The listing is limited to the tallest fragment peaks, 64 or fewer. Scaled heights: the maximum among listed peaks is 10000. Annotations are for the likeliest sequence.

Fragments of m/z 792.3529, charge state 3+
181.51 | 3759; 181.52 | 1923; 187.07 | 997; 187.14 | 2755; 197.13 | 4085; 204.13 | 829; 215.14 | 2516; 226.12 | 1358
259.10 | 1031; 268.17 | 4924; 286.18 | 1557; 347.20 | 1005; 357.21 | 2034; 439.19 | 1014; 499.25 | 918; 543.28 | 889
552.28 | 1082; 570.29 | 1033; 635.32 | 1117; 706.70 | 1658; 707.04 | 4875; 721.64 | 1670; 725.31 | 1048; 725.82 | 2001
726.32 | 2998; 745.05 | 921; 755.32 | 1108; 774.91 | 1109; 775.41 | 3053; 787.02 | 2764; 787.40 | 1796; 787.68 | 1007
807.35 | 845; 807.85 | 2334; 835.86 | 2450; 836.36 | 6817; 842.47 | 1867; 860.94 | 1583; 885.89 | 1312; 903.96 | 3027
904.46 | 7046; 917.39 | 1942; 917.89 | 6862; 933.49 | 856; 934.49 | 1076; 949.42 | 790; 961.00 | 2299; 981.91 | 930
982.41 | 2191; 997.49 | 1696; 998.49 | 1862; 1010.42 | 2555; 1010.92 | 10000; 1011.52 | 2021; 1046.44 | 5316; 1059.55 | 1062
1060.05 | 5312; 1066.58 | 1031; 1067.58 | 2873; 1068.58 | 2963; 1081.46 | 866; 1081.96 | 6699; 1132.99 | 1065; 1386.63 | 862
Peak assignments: a2 = 187.14 | b2-H2O = 197.13 | y2 = 204.13 | b2 = 215.14 | b3-H2O = 268.17 | b3 = 286.18 | b4 = 357.21 | y10^2+ = 499.25 | b6 = 543.28 | y7 = 635.32 | y13^2+ = 725.31 | y10-CH4SO = 933.49 | y10 = 997.49 | y10 iso1 = 998.49
Peptide: LTAAGEYGYYC[Carbamidomethyl]EPHQGAGM[Oxidation]VGK
Conf.: very likely
Competing matches: n/a
Formula: C103H151N27O34S2
Theoretical neutral mass: 2374.0358 Da
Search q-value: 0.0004
Neutral mass: 2374.037 Da
Residues whose order the peaks leave open: L1-T2, G5-E6, Y7-Y9, Y10-E12, P13-Q15, G16-V20, G21-K22

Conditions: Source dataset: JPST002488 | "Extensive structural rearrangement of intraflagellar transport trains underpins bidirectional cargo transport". Organism of origin: Chlamydomonas reinhardtii. Conditions of this sample: strain: CC-4422 (dhc1b-3, mt+); genotype: dhc1b-3 temperature-sensitive dynein-2 heavy chain mutant; material: cilia; treatment: 34 °C for 10 hours, in situ DSSO cross-linking; medium: Tris-acetate-phosphate (TAP); extract: DSSO cross-linked peptides, size exclusion chromatography fraction; fraction: SEC C4. Proteolysis: trypsin. Instrument used: Orbitrap Eclipse.